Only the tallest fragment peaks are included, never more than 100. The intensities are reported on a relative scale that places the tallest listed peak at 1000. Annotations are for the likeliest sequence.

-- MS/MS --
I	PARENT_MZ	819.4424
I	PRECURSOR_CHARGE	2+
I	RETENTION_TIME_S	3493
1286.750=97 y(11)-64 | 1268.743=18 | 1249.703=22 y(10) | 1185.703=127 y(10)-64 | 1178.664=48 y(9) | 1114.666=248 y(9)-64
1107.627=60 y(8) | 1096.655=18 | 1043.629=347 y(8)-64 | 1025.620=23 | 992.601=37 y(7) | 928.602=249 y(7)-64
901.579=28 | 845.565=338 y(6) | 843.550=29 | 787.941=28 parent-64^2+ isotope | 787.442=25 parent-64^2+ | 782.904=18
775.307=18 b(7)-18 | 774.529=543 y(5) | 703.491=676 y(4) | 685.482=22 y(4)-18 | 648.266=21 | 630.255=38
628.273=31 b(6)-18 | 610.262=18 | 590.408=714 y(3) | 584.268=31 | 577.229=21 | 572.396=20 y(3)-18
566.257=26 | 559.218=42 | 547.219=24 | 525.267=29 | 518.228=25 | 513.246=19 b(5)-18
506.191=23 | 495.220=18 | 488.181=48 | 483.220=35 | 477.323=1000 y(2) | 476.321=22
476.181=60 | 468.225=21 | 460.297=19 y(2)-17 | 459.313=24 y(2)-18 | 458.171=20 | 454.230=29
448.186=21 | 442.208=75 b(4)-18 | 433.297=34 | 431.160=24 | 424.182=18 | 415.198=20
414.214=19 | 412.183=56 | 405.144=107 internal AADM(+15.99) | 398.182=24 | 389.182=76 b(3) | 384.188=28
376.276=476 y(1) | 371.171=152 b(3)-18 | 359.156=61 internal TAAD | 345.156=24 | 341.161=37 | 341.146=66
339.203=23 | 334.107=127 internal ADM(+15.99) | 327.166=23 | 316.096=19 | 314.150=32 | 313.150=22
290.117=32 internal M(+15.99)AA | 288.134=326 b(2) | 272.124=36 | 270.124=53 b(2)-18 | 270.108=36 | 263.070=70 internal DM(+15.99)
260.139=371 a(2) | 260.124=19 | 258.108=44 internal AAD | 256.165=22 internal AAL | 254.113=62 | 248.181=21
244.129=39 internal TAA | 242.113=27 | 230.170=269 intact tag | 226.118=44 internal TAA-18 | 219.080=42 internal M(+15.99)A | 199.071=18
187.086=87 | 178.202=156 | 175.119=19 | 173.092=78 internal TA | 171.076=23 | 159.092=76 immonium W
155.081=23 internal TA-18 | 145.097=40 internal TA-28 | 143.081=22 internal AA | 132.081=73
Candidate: TWTAADM(+15.99)AALITK(+229.16) (firm, 99%)
Chemical formula: C70[13C]4H121N16[15N]O22S
Cleavages seen: 11 of 12
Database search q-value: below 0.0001
Observed mass: 1636.870 Da
Order taken from the database: T1-W2

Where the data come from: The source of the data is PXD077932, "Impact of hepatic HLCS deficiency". Organism(s): Mus musculus. Recorded for this sample: run type: fraction series; material: liver; genotype: Hlcs floxed; time: 24 h fasted; tmt mix: eGFP-injected control and iCre-injected Hlcs liver knockout; fraction: 14. Cleaved with trypsin. The mass spectrometer used was Orbitrap Fusion Lumos, with HCD as the fragmentation method.